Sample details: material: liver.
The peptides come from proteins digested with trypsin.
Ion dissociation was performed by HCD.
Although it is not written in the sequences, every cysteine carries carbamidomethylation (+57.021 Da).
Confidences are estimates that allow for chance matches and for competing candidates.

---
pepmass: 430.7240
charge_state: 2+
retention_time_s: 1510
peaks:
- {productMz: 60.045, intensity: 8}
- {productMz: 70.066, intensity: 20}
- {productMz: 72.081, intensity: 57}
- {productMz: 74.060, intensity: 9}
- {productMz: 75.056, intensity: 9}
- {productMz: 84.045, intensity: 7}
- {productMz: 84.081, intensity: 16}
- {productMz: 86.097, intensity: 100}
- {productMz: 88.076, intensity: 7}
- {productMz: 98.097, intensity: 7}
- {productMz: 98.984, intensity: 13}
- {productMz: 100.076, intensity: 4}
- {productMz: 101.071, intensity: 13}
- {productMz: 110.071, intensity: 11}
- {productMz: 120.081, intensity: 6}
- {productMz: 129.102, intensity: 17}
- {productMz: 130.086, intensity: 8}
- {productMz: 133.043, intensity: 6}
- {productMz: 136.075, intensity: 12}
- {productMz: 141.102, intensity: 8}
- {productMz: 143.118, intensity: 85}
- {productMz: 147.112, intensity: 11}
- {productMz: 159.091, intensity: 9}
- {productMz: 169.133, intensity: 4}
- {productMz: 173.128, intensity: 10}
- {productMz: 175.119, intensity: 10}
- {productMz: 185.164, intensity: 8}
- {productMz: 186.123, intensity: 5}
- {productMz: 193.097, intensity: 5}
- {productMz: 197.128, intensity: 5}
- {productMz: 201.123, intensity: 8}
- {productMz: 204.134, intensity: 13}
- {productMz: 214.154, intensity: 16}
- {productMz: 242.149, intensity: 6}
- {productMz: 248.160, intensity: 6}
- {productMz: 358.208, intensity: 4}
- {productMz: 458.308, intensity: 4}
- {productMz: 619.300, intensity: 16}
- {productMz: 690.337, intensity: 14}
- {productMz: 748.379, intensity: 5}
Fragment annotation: no assignments
Putative IDs: unassigned